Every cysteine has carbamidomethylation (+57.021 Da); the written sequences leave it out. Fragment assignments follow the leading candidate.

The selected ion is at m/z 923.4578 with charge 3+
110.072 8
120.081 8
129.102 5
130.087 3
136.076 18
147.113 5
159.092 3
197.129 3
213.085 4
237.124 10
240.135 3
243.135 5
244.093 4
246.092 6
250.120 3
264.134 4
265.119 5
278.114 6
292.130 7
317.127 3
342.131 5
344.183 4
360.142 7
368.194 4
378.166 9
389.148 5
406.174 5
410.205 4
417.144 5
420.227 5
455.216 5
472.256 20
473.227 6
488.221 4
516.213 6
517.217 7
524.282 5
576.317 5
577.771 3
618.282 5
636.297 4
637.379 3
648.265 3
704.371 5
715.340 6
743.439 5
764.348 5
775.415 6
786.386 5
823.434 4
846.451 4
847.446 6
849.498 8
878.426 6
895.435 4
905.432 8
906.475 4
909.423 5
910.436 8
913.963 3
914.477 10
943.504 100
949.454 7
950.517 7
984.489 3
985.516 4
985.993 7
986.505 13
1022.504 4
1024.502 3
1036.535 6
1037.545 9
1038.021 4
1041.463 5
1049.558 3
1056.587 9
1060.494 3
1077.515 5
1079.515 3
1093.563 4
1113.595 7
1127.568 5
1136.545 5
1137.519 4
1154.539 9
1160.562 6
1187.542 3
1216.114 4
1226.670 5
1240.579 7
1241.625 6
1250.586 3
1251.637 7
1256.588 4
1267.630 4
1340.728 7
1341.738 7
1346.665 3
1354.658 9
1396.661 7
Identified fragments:
  129.102 y1-H2O
  130.087 y1-NH3
  136.076 imm(Y)
  147.113 y1
  213.085 b2-H2O
  240.135 internal-PAA
  317.127 internal-MNA
  342.131 b3-H2O
  344.183 y6-NH3++
  360.142 b3
  368.194 internal-PAAQ
  406.174 internal-QYN
  420.227 y3
  455.216 b4-H2O
  472.256 y9++
  473.227 b4
  488.221 internal-LEMN
  524.282 internal-PAAQGV
  576.317 y5
  618.282 b5-H2O
  636.297 b5
  704.371 y6
  764.348 b6
  775.415 y7
  846.451 y8
  943.504 y9
  1041.463 b8
  1056.587 y10
  1137.519 b9-NH3
  1154.539 b9
  1250.586 b10-NH3
  1267.630 b10
  1396.661 b11
ID: ETELYQYNILEMNAIPAAQGVLCK
P(correct): 99%
Alternatives: none
Theoretical neutral mass: 2767.3561 Da; Error: -1.6 ppm; Explained intensity: 43%; Protein: Superkiller complex protein 3 (Skic3, F8VPK0); Organism: Mus musculus; Neutral mass: 2767.352 Da; Residues the ladder does not order: E1-E3, Y7-N8, M12-A14, G20-V21, L22-C23

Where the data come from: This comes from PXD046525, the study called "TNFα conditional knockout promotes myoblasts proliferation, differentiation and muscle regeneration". The sample material stems from Mus musculus. Experimental condition: material: primary myoblasts; genotype: floxed control (Tnf flox); time: 2 days differentiation; extract: nuclear protein fraction. The sample was digested using trypsin. Spectra from Orbitrap Exploris 480, fragmentation method HCD.